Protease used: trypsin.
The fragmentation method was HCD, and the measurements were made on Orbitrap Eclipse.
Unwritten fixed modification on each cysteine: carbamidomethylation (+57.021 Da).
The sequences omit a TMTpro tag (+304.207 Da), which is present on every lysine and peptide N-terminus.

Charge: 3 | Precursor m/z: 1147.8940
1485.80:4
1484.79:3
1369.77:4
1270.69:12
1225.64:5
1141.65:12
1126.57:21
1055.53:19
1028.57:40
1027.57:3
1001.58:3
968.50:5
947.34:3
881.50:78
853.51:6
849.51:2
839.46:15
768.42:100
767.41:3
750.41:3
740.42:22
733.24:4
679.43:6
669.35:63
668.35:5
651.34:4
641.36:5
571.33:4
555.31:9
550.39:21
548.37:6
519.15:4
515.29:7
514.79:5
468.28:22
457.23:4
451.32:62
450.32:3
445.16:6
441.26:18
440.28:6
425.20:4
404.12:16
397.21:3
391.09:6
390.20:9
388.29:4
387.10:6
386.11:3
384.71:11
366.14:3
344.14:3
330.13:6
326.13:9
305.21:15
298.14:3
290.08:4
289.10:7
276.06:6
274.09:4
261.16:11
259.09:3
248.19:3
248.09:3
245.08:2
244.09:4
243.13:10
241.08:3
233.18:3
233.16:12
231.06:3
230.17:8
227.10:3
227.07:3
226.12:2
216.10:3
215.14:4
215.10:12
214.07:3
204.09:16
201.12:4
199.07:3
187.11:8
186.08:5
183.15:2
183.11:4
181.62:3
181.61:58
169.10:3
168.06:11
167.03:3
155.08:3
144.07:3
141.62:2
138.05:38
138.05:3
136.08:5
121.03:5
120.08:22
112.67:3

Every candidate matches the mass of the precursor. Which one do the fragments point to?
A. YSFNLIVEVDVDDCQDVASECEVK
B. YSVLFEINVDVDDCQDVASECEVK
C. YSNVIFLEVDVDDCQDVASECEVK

Answer: C
Totals of matched b and y ions: 14 for A, 13 for B and 18 for C.

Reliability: almost certain, 99%
Fragment ions: immonium F 120.08; immonium Y 136.08; internal VD-CO 187.11; internal VD 215.10; internal LE-CO 215.14; internal QD-CO 216.10; internal DD 231.06; internal IF-CO 233.16; internal LE 243.13; internal QD 244.09; internal IF 261.16; internal DC 276.06; internal CQ 289.10; internal EC 290.08; intact tag 305.21; internal EVD-H2O 326.13; internal DVD 330.13; internal EVD 344.14; internal FLE 390.20; internal DDC 391.09; internal DCQ 404.12; a1 440.28; internal DVDD 445.16; y1 451.32; internal LEVD 457.23; b1 468.28; internal DDCQ 519.15; y2 550.39; b2 555.31; a3 641.36; b3-H2O 651.34; b3 669.35; y3 679.43; a4 740.42; b4-H2O 750.41; b4 768.42; y4 839.46; a5 853.51; b5 881.50; y5 968.50; b6 1028.57; y6 1055.53; y7 1126.57; b7 1141.65; y8 1225.64; b8 1270.69; b9 1369.77; b10 1484.79; b10 M+1 1485.80